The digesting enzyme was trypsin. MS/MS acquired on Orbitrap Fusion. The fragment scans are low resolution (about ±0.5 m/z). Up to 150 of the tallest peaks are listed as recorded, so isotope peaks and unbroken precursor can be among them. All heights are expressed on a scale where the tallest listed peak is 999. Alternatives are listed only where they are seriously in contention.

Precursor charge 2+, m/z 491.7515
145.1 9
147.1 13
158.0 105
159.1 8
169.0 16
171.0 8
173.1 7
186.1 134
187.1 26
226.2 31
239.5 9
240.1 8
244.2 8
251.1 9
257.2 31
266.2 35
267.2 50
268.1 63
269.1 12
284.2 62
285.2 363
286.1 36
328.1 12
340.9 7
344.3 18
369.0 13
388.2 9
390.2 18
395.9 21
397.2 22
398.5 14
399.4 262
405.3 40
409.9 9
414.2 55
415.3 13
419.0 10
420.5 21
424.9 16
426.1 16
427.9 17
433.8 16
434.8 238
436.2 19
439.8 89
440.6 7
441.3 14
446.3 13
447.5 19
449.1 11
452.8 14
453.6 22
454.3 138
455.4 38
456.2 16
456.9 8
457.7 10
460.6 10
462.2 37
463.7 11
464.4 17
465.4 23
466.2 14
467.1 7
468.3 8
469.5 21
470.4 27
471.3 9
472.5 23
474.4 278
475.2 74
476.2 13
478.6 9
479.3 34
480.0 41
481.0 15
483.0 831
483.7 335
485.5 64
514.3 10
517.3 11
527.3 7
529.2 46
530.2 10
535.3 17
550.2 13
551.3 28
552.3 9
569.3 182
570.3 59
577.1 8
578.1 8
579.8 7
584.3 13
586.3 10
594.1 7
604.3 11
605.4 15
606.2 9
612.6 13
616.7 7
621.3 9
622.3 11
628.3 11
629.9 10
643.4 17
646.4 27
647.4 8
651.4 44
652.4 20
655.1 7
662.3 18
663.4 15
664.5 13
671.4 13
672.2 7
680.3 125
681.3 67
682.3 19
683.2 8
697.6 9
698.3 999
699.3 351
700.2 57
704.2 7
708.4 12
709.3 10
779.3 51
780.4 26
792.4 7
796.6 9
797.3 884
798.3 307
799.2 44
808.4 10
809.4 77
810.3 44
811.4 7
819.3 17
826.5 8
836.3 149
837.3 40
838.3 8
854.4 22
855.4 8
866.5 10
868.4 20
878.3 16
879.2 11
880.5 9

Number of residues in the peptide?
It has 9 residues.

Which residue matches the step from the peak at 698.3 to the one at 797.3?
The distance between the peaks is 99.0, which fits the residue mass of valine (V), 99.1.

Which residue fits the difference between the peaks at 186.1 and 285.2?
Observed difference: 99.1. Matching residue: valine (V). Residue mass: 99.1.

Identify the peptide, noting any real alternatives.
NAVEDGIHK
Reliability: 99%

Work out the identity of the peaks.
* 284.2 = y2 +HK
* 454.3 = y4 +GI
* 569.3 = y5 +D
* 698.3 = y6 +E
* 797.3 = y7 +V
* 399.4 = y7²⁺
* 434.8 = y8²⁺ +A
* 186.1 = b2 +NA
* 285.2 = b3 +V
* 414.2 = b4 +E
* 529.2 = b5 +D
* 836.3 = b8 +GIH
* 266.2 = y2-H2O
* 551.3 = y5-H2O
* 680.3 = y6-H2O
* 779.3 = y7-H2O
* 268.1 = b3-NH3
* 158.0 = a2
* 257.2 = a3
* 483.0 = prec-H2O²⁺
* 483.7 = prec-NH3²⁺
* 415.3 = b4 13C
* 455.4 = y4 13C
* 530.2 = b5 13C
* 552.3 = y5-H2O 13C
* 570.3 = y5 13C
* 798.3 = y7 13C
* 837.3 = b8 13C